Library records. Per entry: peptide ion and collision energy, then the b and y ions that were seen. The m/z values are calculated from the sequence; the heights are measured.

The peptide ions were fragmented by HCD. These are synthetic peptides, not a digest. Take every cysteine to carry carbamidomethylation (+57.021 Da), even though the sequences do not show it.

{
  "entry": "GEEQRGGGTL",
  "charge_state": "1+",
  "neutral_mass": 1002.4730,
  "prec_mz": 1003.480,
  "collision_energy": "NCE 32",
  "productMz": [187.071, 316.114, 444.173, 560.315, 600.274, 657.295, 688.374, 817.416, 872.386],
  "abundance": [5, 10, 6, 8, 53, 8, 100, 58, 16],
  "ann": ["b2", "b3", "b4", "y6", "b5", "b6", "y7", "y8", "b9"]
}

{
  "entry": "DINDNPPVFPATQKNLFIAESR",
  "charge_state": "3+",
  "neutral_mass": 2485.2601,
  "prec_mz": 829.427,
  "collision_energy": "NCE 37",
  "productMz": [175.119, 229.118, 262.151, 343.161, 391.194, 458.188, 462.231, 575.315, 653.859, 722.383, 737.904, 811.438, 835.467, 909.499, 949.510, 958.025, 1077.605, 1205.664, 1306.711, 1377.749, 1474.801, 1621.870, 1817.991],
  "abundance": [23, 32, 48, 14, 11, 15, 31, 22, 6, 39, 29, 21, 28, 13, 61, 47, 37, 20, 17, 15, 100, 15, 6],
  "ann": ["y1", "b2", "y2", "b3", "y3", "b4", "y4", "y5", "y11²⁺", "y6", "y13²⁺", "y14²⁺", "y7", "y16²⁺", "y8", "y17²⁺", "y9", "y10", "y11", "y12", "y13", "y14", "y16"]
}

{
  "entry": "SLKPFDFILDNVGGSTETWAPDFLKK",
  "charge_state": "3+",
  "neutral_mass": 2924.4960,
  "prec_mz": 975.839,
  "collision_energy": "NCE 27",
  "productMz": [147.113, 201.123, 275.208, 329.218, 535.360, 553.306, 573.340, 588.819, 645.840, 668.351, 688.366, 695.374, 740.378, 747.440, 768.888, 818.477, 835.435, 875.444, 948.519, 961.481, 989.499, 1004.556, 1046.042, 1090.039, 1105.604, 1119.576, 1176.630, 1177.089, 1234.647, 1250.623, 1290.673, 1299.150, 1335.694, 1363.197, 1389.741, 1422.726, 1479.748, 1536.769],
  "abundance": [3, 5, 5, 8, 10, 8, 3, 5, 5, 5, 8, 5, 8, 41, 13, 31, 8, 8, 13, 8, 10, 15, 5, 5, 18, 8, 10, 5, 10, 3, 18, 100, 8, 3, 5, 5, 8, 28],
  "ann": ["y1", "b2", "y2", "b3", "y4", "y9²⁺", "b5", "b10²⁺", "b11²⁺", "y11²⁺", "b6", "b12²⁺", "y13²⁺", "y6", "y14²⁺", "y7", "b7", "y16²⁺", "b8", "b18²⁺", "y18²⁺", "y8", "y19²⁺", "b20²⁺", "y9", "y20²⁺", "b10", "y21²⁺", "y10", "y22²⁺", "b11", "y23²⁺", "y11", "y24²⁺", "b12", "y12", "y13", "y14"]
}

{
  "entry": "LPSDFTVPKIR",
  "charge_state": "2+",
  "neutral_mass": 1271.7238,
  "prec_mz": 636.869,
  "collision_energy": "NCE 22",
  "productMz": [513.351, 531.801, 580.327, 713.467, 1062.594],
  "abundance": [25, 12, 100, 12, 12],
  "ann": ["y4", "y9²⁺", "y10²⁺", "y6", "y9"]
}

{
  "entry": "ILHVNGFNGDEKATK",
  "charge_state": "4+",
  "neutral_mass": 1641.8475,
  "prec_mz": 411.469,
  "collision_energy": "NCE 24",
  "productMz": [147.113, 224.150, 248.160, 288.671, 289.176, 319.198, 346.185, 364.234, 374.695, 431.717, 447.293, 463.303, 472.900, 499.588, 505.251, 510.595, 533.762, 534.267, 576.335, 577.346, 590.783, 634.367, 640.318, 691.362, 708.847, 748.384, 781.436, 862.427],
  "abundance": [7, 2, 5, 16, 6, 8, 2, 13, 15, 36, 3, 3, 27, 4, 27, 100, 11, 9, 5, 4, 10, 14, 21, 4, 3, 14, 5, 8],
  "ann": ["y1", "y4²⁺", "y2", "y5²⁺", "b5²⁺", "y3", "y6²⁺", "b3", "y7²⁺", "y8²⁺", "y4", "b4", "y13³⁺", "b14³⁺", "y9²⁺", "y14³⁺", "y10²⁺", "b10²⁺", "y5", "b5", "y11²⁺", "b6", "y12²⁺", "y6", "y13²⁺", "y7", "b7", "y8"]
}

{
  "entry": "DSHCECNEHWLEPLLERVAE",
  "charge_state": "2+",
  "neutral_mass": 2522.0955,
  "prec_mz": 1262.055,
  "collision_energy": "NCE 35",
  "productMz": [148.060, 219.098, 340.125, 474.267, 500.156, 603.310, 629.198, 716.394, 789.229, 799.293, 829.478, 903.272, 926.531, 1032.315, 1055.573, 1168.657, 1169.374],
  "abundance": [2, 3, 56, 36, 30, 12, 28, 12, 12, 2, 4, 10, 100, 17, 20, 22, 9],
  "ann": ["y1", "y2", "b3", "y4", "b4", "y5", "b5", "y6", "b6", "b12²⁺", "y7", "b7", "y8", "b8", "y9", "y10", "b9"]
}

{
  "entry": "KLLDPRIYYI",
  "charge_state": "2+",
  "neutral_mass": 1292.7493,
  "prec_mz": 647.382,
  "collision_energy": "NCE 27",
  "productMz": [132.102, 242.186, 295.165, 355.270, 470.297, 500.303, 581.835, 824.466, 939.493, 999.599, 1052.578, 1162.662, 1165.662],
  "abundance": [2, 5, 5, 4, 27, 3, 7, 100, 7, 4, 21, 2, 17],
  "ann": ["y1", "b2", "y2", "b3", "b4", "b8²⁺", "b9²⁺", "y6", "y7", "b8", "y8", "b9", "y9"]
}

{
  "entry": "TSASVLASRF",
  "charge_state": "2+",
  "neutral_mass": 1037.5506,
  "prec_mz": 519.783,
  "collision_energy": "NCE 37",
  "productMz": [166.086, 189.087, 260.124, 297.174, 322.187, 347.156, 409.219, 480.257, 593.341, 692.409, 779.441, 850.478, 937.510],
  "abundance": [3, 46, 8, 2, 5, 10, 20, 65, 100, 31, 53, 43, 9],
  "ann": ["y1", "b2", "b3", "y5²⁺", "y2", "b4", "y3", "y4", "y5", "y6", "y7", "y8", "y9"]
}